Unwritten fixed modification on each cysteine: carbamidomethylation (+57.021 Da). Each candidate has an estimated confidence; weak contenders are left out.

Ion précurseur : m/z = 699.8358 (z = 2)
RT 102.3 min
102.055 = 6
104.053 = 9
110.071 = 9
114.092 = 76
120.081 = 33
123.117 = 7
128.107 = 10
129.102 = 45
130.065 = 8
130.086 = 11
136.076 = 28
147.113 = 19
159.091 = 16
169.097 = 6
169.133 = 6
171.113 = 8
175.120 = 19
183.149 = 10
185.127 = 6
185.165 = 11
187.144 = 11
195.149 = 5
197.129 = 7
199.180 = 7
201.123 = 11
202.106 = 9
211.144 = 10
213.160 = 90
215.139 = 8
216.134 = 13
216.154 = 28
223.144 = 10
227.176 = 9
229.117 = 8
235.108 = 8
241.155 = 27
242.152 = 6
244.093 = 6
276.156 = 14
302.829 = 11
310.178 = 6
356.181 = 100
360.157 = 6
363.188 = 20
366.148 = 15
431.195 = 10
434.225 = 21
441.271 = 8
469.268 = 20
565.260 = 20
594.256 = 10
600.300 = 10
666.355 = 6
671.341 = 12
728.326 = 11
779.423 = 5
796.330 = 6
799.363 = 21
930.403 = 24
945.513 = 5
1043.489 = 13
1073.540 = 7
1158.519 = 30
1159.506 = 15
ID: [+42.0106]-VVDLMAYMASKE
Certainty: 90%
Formula: C61H99N13O20S2
Precursor error: -0.0 ppm
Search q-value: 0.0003
Measured neutral mass: 1397.657 Da
Stretches of unproven order: V1-V2, K11-E12
What each peak is:
276.156,y2
363.188,y3
434.225,y4
565.260,y5
728.326,y6
799.363,y7
930.403,y8
1043.489,y9
1158.519,y10
241.155,b2
356.181,b3
469.268,b4
600.300,b5
671.341,b6
223.144,b2-H2O
114.092,a1
213.160,a2
441.271,a4
201.123,DL-CO internal
216.134,SK internal
229.117,DL internal
235.108,AY internal
360.157,DLM internal
366.148,MAY internal
431.195,DLMA internal
102.055,imm(E)
104.053,imm(M)
136.076,imm(Y)

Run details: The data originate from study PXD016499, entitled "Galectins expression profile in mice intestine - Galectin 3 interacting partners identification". Sample from Mus musculus. Sample details: strain: C57BL/6; material: jejunum enterocytes. Digest: trypsin. Fragmented using HCD.